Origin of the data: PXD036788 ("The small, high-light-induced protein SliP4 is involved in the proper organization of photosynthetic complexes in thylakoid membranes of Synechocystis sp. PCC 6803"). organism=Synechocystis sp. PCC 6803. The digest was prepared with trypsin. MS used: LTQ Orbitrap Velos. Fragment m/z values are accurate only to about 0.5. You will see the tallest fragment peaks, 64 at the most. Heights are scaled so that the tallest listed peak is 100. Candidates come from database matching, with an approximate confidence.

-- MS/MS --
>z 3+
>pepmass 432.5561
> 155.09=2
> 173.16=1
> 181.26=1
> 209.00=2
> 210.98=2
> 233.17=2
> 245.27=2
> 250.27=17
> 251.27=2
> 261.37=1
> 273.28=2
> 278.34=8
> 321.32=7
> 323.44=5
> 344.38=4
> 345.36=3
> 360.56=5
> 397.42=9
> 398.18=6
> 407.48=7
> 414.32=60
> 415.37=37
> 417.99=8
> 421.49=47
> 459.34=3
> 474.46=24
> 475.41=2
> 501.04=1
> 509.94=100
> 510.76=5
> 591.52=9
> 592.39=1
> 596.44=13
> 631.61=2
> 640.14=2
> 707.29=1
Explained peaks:
| m/z | ion |
|---|---|
| 509.94 | y8^2 |
| 474.46 | y7^2 |
| 250.27 | a2 |
| 591.52 | y9^2 |
| 417.99 | y6^2 |
| 459.34 | y3 |
Best candidate: NYALDFLFHR (99%)
Modifications: none; Elemental formula: C62H86N16O15; Mass error: +0.5 ppm; Cleavages seen: 5 of 9; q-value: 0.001; Protein match: Nitrate transport protein NrtD (nrtD, P73449); Organism: Synechocystis sp.